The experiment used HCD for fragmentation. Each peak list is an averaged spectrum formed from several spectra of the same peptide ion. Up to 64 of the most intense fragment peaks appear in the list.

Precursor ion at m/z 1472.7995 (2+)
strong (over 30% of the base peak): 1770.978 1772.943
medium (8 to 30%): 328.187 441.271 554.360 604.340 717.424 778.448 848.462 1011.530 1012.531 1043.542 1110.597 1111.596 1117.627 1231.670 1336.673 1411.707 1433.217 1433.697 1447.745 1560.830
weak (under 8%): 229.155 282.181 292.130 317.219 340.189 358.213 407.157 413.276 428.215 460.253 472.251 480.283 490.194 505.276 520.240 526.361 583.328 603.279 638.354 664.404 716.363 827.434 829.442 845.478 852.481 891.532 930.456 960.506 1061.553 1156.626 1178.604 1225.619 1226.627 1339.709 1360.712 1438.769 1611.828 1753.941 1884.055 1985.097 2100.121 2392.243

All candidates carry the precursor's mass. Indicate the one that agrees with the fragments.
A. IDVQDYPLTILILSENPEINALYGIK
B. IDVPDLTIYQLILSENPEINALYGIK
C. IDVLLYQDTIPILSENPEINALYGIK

Which one? C, IDVLLYQDTIPILSENPEINALYGIK. Matched b and y ions: 11 for A, 11 for B and 21 for C.

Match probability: 99%
Peak annotations: 317.219 y3 | 480.283 y4 | 664.404 y6 | 778.448 y7 | 891.532 y8 | 1117.627 y10 | 1231.670 y11 | 1360.712 y12 | 1447.745 y13 | 1560.830 y14 | 1770.978 y16 | 1884.055 y17 | 1985.097 y18 | 2100.121 y19 | 328.187 b3 | 441.271 b4 | 554.360 b5 | 717.424 b6 | 845.478 b7 | 960.506 b8 | 1061.553 b9 | 1753.941 y16-NH3 | 1043.542 b9-H2O | 1156.626 b10-H2O | 413.276 a4 | 526.361 a5 | 292.130 internal YQ | 340.189 internal PEI | 407.157 internal YQD | 428.215 internal EINA | 520.240 internal LYQD | 638.354 internal PEINAL